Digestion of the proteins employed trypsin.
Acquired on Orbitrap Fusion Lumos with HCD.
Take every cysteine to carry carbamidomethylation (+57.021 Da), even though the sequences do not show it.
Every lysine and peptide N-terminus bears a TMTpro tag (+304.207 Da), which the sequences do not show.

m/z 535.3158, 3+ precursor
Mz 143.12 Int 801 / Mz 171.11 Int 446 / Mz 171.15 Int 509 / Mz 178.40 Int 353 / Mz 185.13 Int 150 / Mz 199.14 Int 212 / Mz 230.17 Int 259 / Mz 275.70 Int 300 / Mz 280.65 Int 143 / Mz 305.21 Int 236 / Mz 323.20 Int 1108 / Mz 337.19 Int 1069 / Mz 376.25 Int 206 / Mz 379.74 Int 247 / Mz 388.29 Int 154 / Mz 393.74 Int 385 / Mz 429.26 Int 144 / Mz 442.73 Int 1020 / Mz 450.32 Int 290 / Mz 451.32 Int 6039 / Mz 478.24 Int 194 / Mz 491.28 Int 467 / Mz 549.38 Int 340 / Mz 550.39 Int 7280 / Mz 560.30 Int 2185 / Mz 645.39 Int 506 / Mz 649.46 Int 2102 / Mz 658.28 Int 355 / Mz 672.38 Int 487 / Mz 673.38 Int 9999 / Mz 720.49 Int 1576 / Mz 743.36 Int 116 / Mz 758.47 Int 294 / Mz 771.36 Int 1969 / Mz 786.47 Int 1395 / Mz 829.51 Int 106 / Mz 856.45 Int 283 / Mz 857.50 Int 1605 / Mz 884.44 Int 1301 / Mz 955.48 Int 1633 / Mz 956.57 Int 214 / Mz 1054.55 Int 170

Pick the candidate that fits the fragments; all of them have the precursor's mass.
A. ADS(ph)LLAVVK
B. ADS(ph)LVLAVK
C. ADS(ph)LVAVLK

ADS(ph)LLAVVK, candidate A. Per candidate, the matched b and y ions number 12 for A, 8 for B and 5 for C.

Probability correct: 0.99
Peak labels: internal AV-CO (143.12), internal AV (171.11), internal VV-CO (171.15), internal LA (185.13), internal VV (199.14), y2++ (275.70), whole tag (305.21), b1 (376.25), y1 (451.32), b2 (491.28), y2 (550.39), b3-H3PO4 (560.30), y3 (649.46), b3 (658.28), b4-H3PO4 (673.38), y4 (720.49), a4 (743.36), b4 (771.36), b5-H3PO4 (786.47), a5 (856.45), b6-H3PO4 (857.50), b5 (884.44), b6 (955.48), b7-H3PO4 (956.57), b7 (1054.55)